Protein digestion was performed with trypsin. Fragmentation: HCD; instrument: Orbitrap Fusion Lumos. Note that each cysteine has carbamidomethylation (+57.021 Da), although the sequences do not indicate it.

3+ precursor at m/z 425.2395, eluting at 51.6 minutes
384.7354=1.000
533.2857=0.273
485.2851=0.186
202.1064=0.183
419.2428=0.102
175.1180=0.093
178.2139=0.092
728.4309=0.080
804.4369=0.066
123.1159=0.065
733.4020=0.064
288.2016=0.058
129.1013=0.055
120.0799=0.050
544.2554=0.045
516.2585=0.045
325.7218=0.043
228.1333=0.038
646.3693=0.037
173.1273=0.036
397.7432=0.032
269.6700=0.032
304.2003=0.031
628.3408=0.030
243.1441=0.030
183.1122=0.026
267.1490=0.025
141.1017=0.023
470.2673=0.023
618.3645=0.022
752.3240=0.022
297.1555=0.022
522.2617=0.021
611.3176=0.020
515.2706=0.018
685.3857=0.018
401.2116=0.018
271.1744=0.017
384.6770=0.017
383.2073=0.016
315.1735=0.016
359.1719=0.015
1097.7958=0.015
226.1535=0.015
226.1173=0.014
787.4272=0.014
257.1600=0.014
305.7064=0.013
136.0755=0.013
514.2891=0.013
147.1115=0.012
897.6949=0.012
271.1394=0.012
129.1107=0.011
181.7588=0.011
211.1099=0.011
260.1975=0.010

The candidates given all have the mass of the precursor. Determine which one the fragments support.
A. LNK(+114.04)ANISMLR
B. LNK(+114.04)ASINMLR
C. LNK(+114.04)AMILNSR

Answer: B
A count of matched b and y ions gives 7 for A, 11 for B and 5 for C.

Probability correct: 99%
Ion assignments:
- y1, 175.12
- y2, 288.20
- y3, 419.24
- y4, 533.29
- y4(2+), 267.15
- y5, 646.37
- y6, 733.40
- y7, 804.44
- b2, 228.13
- b3, 470.27
- b5, 628.34
- y2-NH3, 271.17
- y4-NH3, 516.26
- y5-NH3(2+), 315.17
- b2-NH3, 211.11
- b5-NH3, 611.32
- int. INM, 359.17
- int. K(+114.04)AS, 401.21